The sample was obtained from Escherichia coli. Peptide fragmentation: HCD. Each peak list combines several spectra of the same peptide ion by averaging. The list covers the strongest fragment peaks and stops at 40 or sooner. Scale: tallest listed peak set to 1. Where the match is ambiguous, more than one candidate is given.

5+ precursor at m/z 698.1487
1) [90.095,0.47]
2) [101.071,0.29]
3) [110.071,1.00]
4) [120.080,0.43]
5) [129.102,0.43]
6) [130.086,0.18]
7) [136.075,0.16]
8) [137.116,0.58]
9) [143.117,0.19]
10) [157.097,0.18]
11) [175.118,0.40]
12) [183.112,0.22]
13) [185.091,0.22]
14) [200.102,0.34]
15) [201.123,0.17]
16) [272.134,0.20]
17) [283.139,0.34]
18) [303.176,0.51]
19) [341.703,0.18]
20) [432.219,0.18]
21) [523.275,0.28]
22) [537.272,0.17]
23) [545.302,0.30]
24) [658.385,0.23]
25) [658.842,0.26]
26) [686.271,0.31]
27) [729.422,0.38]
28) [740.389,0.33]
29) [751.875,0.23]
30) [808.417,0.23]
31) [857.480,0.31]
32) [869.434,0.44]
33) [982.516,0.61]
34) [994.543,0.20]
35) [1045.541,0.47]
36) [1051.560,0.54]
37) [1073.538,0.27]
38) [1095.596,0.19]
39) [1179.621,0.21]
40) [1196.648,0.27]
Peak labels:
175.118: y1 +R
303.176: y2 +Q
432.219: y3 +E
545.302: y4 +I
658.385: y5 +I
729.422: y6 +A
857.480: y7 +Q
994.543: y8 +H
1051.560: y9 +G
1179.621: y10 +Q
658.842: y11^2 +H
751.875: y13^2 +AD
808.417: y14^2 +I
272.134: b2 +RD
1073.538: b10
537.272: b10^2
740.389: b7-H2O
869.434: b8-H2O
1045.541: a10
157.097: internal PS-CO
185.091: internal PS
200.102: internal QA
101.071: immonium Q
110.071: immonium H
Candidate: RDIGKGMESVPSGGGSQDIIADHQGHQAIIEQR
ID confidence: 0.90
Theoretical neutral mass: 3485.7070 Da
Backbone bonds with an ion: 15 of 32
Protein match: Protein TraG (traG, P33790)
Protein's organism: Escherichia coli
Residues whose order the peaks leave open: R1-D2, I3-V10, P11-I19, A21-D22